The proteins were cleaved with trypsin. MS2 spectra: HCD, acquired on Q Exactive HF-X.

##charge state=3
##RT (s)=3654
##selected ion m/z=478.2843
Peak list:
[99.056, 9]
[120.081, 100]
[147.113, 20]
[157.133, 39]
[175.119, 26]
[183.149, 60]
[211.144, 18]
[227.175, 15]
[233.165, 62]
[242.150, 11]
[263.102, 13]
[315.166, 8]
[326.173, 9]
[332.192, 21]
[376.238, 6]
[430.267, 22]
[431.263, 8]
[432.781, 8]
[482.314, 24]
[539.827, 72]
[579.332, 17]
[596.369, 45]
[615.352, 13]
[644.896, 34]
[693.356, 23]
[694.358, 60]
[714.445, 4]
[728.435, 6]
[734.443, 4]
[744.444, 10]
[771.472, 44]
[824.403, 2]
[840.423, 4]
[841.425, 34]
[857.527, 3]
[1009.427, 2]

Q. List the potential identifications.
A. GSPIDVLHGLIRR
ID confidence: confident
Competing matches: nothing close

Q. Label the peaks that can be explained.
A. {"175.119": "y1", "326.173": "int PID", "376.238": "y6^2+", "430.267": "y11^3+", "432.781": "y7^2+", "482.314": "y8^2+", "539.827": "y9^2+", "596.369": "y10^2+", "644.896": "y11^2+", "734.443": "y6-17"}
Probable second peptide in the scan: LFDFVNAK [z=2] - y1 147.113, y3 332.192, y4 431.263, y6 693.356, y7 840.423